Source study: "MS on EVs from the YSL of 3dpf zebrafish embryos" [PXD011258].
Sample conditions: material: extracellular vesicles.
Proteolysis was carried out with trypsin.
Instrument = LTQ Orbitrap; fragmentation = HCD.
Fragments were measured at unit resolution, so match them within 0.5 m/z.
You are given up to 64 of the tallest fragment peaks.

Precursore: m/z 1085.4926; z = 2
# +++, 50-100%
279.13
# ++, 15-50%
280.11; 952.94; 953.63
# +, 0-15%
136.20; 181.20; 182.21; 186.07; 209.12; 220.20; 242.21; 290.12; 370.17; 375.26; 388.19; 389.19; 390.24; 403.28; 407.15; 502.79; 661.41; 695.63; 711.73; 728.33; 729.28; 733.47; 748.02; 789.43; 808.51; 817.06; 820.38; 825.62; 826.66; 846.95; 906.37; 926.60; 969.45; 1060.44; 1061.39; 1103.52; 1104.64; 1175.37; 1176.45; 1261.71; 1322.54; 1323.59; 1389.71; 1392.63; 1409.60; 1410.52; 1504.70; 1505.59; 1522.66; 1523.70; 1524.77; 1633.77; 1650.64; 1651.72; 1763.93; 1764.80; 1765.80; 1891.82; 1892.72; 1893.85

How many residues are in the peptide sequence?
19 amino acid residues.

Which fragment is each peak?
182.21 = y1 +Y; 279.13 = y2 +P; 407.15 = y3 +Q; 186.07 = b2 +AN; 388.19 = b4 +SD; 1060.44 = b10; 1175.37 = b11 +D; 1322.54 = b12 +F; 1409.60 = b13 +S; 1522.66 = b14 +L; 1650.64 = b15 +Q; 1763.93 = b16 +L; 1891.82 = b17 +Q; 389.19 = y3-H2O; 1764.80 = y15-H2O; 370.17 = b4-H2O; 906.37 = b9-NH3; 1392.63 = b13-NH3; 1504.70 = b14-H2O; 1633.77 = b15-NH3; 136.20 = Imm-Y; 1061.39 = b10 M+1; 1176.45 = b11 M+1; 1323.59 = b12 M+1; 1523.70 = b14 M+1

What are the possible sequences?
ANSDDGTYVHDFSLQLQPY
Assignment confidence: very strong

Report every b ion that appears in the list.
b2, b4, b10, b11, b12, b13, b14, b15, b16 and b17.

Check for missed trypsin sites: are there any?
No, none.